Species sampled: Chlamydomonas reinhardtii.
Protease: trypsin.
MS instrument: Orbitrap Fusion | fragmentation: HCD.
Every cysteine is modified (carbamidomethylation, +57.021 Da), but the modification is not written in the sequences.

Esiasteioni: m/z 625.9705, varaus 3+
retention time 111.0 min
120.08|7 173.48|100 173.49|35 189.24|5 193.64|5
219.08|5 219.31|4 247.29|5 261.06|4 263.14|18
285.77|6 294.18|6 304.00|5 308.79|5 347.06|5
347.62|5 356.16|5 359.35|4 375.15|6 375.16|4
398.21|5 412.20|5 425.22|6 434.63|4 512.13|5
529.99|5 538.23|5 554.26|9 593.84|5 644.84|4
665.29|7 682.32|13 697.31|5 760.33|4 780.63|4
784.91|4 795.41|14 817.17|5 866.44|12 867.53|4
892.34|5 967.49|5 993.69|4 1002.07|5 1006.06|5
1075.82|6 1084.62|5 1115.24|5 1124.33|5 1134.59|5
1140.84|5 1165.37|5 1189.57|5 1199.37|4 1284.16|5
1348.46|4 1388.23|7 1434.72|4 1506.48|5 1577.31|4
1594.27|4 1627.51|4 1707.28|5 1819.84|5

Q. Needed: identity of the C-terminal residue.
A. Lysine, i.e. K.

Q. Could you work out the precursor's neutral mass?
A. Neutral mass = 3 × (m/z − 1.00728) = 1874.890 Da.

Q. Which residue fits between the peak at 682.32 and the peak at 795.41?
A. They sit 113.09 apart, and that matches leucine or isoleucine (L/I) (residue mass 113.08).

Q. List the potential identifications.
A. MSATFIGNSTAIQEMFK
Reliability: 0.99

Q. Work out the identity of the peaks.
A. imm. F 120.08, b2 219.08, y2 294.18, y6++ 398.21, y3 425.22, b5 538.23, y4 554.26, y5-NH3 665.29, y5 682.32, y6 795.41, y7 866.44, y8 967.49